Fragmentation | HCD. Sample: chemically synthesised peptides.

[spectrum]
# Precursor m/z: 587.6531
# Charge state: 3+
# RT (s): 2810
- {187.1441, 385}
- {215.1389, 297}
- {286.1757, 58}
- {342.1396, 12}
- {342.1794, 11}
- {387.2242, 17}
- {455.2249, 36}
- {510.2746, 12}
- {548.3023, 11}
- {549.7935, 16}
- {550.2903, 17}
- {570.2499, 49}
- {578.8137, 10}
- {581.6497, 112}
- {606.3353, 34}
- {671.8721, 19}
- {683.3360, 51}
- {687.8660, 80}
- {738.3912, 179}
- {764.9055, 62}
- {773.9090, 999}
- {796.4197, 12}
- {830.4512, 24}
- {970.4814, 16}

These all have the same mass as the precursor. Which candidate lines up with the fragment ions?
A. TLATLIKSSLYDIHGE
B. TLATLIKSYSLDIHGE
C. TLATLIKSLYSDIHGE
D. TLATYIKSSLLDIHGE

Best fit: D

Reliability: 99%
Peak identities: 187.1441 a2 | 215.1389 b2 | 286.1757 b3 | 342.1396 y3 | 387.2242 b4 | 455.2249 y4 | 549.7935 y10(2+) | 550.2903 b5 | 570.2499 y5 | 581.6497 precursor-H2O(3+) | 606.3353 y11(2+) | 683.3360 y6 | 687.8660 y12(2+) | 738.3912 y13(2+) | 764.9055 y14-H2O(2+) | 773.9090 y14(2+) | 796.4197 y7 | 830.4512 y15(2+) | 970.4814 y9